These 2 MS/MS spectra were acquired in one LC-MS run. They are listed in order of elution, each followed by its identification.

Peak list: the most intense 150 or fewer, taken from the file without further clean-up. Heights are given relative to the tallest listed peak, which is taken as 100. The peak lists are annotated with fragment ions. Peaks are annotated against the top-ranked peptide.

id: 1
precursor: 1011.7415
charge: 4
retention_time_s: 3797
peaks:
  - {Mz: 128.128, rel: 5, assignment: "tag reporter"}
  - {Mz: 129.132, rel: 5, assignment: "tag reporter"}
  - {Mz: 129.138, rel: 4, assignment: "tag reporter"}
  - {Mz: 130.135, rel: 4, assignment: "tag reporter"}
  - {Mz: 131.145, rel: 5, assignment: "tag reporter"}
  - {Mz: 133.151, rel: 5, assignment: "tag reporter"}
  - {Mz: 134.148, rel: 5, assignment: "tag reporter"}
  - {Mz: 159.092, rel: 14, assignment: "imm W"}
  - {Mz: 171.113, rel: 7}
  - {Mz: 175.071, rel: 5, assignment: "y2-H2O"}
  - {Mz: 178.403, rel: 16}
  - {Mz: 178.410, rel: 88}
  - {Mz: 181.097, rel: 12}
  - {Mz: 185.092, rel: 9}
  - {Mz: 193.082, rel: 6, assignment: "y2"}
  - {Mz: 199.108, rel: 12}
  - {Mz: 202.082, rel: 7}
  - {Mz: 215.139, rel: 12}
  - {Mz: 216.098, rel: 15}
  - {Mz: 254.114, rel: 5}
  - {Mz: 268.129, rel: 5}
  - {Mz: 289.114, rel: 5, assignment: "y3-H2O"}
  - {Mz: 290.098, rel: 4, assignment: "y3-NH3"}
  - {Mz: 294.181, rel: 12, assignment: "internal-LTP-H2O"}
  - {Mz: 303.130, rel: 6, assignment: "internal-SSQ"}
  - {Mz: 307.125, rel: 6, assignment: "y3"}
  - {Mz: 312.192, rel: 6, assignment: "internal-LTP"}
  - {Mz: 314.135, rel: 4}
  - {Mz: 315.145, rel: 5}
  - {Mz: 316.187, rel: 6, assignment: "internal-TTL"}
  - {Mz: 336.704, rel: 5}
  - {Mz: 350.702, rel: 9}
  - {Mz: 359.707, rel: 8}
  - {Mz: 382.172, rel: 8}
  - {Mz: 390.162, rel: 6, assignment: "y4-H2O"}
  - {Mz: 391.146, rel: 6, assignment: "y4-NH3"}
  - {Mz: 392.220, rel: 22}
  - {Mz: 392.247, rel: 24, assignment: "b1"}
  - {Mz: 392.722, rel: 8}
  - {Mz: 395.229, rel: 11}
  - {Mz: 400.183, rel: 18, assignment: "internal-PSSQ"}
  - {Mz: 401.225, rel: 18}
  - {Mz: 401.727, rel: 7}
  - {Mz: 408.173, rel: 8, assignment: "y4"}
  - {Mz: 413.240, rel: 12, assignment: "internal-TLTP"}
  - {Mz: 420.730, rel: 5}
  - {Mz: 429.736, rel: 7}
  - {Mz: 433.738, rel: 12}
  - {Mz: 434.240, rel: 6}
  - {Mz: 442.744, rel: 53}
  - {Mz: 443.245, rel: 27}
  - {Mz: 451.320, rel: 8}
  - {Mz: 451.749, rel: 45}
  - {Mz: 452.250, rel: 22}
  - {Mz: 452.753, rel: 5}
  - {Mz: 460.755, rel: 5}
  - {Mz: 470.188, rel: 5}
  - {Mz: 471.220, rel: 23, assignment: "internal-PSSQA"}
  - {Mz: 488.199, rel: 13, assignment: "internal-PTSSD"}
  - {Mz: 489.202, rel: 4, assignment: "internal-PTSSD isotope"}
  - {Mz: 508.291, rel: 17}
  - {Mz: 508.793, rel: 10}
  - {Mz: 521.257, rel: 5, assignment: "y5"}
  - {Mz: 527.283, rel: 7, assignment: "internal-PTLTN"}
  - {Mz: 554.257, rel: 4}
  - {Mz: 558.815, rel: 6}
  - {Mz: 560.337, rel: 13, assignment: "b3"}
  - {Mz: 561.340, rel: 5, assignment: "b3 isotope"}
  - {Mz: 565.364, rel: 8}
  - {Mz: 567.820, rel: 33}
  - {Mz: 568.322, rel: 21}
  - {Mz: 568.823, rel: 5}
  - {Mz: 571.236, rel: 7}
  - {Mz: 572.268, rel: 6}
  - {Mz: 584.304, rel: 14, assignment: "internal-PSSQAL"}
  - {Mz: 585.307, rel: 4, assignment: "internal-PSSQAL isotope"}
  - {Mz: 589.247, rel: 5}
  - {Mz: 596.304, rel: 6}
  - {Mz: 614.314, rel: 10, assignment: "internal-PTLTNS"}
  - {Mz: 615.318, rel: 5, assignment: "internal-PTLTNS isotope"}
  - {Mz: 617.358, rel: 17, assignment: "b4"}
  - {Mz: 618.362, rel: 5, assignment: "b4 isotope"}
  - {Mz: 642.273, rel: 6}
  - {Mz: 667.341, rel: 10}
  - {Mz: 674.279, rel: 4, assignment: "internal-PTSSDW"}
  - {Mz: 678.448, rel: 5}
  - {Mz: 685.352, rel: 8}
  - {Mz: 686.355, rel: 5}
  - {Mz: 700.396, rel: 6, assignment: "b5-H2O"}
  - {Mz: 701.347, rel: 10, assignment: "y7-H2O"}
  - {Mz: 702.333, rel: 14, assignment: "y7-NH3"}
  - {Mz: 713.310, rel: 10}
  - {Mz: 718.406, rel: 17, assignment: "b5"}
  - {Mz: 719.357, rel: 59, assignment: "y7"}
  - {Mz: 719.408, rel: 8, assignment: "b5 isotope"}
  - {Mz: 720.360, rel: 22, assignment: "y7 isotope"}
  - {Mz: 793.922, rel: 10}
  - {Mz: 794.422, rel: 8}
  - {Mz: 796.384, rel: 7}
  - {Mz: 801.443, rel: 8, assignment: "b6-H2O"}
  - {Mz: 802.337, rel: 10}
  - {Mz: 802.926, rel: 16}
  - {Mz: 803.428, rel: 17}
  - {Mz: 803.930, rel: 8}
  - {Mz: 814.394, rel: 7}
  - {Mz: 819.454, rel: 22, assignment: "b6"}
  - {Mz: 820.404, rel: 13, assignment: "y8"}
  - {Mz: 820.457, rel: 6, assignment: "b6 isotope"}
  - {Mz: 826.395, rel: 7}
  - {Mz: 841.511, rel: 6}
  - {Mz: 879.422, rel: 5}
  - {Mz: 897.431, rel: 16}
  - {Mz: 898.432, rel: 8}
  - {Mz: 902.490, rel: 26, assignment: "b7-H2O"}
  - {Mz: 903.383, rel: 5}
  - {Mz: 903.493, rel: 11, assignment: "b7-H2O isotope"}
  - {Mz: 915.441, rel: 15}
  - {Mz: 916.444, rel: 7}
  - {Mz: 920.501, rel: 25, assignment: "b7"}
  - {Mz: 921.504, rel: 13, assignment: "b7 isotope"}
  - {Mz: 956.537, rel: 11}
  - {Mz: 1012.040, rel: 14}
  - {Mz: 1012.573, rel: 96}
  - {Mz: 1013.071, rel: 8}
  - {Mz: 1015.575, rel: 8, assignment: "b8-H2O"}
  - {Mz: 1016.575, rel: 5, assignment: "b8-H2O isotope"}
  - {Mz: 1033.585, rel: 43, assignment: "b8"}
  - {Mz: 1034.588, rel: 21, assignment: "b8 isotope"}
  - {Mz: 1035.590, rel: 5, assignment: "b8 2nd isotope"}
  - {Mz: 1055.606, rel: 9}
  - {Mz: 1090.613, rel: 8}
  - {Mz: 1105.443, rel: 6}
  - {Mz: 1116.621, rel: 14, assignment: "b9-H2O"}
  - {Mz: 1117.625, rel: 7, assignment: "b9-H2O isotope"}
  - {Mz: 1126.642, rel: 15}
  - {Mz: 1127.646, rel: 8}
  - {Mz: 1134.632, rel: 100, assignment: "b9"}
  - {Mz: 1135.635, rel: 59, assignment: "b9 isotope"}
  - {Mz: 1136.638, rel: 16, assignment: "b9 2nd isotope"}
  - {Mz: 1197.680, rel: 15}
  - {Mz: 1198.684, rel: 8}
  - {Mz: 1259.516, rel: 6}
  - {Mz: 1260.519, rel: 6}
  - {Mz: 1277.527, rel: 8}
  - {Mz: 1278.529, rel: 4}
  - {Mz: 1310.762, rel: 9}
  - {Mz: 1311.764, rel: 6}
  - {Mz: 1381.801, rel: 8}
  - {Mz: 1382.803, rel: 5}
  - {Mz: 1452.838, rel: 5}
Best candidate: [+304.2071]-SPAGTTTLTPSSQALTETPTSSDWQSTDATPTLTNSS
Reliability: 0.90
Also possible: none close
Calculated mass: 4042.9303 Da; Taxon: Homo sapiens; Order not shown by the fragments: P2-A3, P10-A29, P31-T32

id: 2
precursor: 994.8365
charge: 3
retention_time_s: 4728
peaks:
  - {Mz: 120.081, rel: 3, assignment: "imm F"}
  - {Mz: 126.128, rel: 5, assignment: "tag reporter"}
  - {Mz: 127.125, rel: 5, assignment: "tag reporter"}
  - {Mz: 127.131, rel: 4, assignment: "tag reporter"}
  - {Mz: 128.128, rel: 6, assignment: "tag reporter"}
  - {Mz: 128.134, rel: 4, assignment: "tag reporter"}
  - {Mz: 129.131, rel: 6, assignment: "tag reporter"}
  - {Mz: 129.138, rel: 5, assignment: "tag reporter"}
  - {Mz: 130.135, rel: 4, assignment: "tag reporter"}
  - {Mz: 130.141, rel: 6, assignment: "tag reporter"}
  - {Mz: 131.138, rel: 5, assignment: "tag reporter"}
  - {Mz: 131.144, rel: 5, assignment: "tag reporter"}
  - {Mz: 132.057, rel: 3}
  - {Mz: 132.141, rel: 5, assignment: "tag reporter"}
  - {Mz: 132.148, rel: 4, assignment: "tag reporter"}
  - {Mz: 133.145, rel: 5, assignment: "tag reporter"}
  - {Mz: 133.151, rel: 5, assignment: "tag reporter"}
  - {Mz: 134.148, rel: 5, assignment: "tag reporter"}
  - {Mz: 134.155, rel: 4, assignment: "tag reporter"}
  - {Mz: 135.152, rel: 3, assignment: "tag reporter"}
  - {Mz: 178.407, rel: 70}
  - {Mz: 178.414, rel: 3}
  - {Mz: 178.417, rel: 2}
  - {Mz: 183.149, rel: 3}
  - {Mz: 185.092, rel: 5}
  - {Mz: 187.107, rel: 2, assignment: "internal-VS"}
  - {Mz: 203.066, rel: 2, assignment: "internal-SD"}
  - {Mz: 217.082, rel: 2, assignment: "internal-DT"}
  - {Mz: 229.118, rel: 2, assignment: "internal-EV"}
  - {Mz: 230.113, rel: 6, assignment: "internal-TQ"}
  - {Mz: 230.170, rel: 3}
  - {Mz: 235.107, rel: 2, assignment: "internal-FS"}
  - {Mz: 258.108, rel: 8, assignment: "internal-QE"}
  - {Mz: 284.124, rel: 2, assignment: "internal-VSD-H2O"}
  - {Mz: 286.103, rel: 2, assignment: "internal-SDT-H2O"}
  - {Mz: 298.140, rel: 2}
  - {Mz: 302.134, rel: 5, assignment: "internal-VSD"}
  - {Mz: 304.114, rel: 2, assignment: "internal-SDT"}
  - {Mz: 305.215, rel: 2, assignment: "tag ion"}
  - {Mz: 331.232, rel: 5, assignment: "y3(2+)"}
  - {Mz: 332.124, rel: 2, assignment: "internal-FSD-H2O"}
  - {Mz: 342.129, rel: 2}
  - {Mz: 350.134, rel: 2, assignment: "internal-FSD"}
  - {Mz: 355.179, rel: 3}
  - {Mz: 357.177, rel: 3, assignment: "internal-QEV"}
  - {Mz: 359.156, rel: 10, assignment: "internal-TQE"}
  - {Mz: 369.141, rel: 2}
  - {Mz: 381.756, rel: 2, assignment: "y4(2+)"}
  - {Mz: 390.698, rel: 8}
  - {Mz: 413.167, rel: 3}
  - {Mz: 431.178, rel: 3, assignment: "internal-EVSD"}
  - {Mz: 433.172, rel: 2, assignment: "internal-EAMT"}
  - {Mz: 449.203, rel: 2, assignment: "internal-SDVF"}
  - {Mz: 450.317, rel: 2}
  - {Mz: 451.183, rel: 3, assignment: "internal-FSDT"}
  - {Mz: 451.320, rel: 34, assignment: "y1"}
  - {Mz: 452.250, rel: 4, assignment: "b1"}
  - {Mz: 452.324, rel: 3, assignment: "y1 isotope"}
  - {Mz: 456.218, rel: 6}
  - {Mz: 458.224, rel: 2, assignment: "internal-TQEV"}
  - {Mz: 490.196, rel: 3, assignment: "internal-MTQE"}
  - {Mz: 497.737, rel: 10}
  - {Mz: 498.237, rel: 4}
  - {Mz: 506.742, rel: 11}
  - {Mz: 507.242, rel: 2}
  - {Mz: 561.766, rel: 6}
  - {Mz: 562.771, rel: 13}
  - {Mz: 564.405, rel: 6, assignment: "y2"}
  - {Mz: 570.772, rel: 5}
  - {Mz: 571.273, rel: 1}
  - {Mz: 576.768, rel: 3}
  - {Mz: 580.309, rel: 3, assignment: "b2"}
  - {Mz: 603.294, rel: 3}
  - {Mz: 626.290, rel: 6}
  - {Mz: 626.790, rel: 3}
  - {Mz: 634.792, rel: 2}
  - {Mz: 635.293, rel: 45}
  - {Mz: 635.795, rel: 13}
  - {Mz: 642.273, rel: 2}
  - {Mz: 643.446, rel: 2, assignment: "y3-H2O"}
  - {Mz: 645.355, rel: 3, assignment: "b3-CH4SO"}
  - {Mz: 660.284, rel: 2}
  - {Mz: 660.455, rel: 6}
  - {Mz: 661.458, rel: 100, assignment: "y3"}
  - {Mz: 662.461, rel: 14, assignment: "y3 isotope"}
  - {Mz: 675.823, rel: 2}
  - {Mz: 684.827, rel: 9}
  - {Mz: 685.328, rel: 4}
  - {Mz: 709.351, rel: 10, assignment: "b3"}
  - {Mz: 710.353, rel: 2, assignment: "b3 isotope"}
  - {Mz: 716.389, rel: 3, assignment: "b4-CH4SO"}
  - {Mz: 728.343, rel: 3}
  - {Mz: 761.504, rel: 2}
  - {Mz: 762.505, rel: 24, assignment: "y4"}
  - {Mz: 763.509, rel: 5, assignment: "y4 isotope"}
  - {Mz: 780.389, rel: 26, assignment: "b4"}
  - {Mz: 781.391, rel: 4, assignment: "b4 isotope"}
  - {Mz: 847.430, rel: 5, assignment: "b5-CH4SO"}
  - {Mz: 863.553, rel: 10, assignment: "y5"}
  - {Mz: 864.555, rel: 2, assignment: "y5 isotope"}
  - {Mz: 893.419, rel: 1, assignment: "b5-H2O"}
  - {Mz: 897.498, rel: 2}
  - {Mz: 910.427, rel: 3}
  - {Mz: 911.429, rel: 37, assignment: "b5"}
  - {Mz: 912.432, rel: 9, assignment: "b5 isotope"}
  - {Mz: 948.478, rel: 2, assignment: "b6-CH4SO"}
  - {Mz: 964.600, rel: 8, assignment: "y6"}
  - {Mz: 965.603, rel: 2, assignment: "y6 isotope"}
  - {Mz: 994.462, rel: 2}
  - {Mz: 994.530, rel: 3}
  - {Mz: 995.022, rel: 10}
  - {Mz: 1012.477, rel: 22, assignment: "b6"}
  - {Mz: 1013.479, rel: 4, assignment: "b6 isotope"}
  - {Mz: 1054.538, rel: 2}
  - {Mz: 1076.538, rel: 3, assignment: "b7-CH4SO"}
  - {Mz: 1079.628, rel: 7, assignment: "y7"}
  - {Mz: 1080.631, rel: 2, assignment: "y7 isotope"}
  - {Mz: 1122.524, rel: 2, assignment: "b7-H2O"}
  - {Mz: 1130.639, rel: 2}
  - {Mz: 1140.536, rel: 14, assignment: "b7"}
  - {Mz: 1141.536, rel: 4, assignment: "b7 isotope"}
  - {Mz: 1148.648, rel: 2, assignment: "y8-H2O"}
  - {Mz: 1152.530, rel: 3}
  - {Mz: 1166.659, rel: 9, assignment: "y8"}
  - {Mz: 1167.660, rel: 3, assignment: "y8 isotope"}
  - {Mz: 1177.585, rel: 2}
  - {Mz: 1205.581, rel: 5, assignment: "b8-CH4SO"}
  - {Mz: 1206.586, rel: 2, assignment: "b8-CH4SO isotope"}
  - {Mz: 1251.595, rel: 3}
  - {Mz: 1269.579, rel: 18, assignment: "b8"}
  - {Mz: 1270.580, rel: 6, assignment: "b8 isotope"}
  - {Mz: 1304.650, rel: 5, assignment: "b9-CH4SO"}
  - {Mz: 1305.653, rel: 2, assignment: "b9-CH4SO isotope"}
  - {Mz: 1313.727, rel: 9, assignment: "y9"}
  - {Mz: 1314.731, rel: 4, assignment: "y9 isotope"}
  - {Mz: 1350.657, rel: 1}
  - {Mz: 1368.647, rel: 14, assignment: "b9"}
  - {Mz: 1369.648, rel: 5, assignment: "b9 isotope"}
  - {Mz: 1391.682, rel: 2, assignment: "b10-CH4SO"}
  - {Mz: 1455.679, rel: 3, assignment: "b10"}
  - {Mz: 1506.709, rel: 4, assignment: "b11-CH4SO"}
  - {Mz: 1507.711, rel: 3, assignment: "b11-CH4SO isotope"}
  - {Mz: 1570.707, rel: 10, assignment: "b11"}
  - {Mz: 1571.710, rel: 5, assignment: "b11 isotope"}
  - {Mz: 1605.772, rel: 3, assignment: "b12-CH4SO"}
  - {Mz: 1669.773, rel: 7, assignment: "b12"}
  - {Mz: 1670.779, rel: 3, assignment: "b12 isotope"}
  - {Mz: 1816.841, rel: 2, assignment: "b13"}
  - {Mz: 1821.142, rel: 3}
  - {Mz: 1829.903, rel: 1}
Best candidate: [+304.2071]-M[+15.9949]QEAMTQEVSDVFSDTTTPIK[+304.2071]
Reliability: 0.99
Also possible: none close
Calculated mass: 2981.4859 Da; Taxon: Homo sapiens; Order not shown by the fragments: none

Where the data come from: Source organism: Homo sapiens. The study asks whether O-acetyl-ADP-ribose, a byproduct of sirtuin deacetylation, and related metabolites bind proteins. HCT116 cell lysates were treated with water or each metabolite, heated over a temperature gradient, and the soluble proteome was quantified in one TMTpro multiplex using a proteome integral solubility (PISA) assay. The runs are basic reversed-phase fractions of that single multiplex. Protein cleavage by trypsin. Spectra were recorded on Orbitrap Fusion Lumos using HCD fragmentation.